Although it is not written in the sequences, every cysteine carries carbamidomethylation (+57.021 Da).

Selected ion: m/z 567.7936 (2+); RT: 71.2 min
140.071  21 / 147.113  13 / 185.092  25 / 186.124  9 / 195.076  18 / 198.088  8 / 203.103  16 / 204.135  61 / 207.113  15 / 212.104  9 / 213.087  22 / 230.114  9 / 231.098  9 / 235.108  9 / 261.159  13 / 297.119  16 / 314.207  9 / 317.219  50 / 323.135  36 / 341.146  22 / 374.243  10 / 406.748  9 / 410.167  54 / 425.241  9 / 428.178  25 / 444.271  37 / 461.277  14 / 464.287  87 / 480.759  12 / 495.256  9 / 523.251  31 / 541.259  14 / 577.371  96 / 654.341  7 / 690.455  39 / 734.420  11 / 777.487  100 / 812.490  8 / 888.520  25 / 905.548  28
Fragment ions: 734.420 y6, 480.759 y8++
Candidate: SSPEALDFIR (60%); else MGSQSRARGGK (5%)
Neutral mass: 1133.573 Da
Likely also present: ETQSIIFLGK (2+, m/z 568.32): 147.113 y1, 204.135 y2, 231.098 b2, 317.219 y3, 464.287 y4, 577.371 y5, 690.455 y6, 777.487 y7, 905.548 y8

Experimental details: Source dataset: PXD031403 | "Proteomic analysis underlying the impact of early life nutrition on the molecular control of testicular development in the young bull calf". This sample is of Bos taurus origin. Sample conditions: material: testes parenchyma. The sample was digested using trypsin. Fragment spectra were generated by HCD and measured on Q Exactive.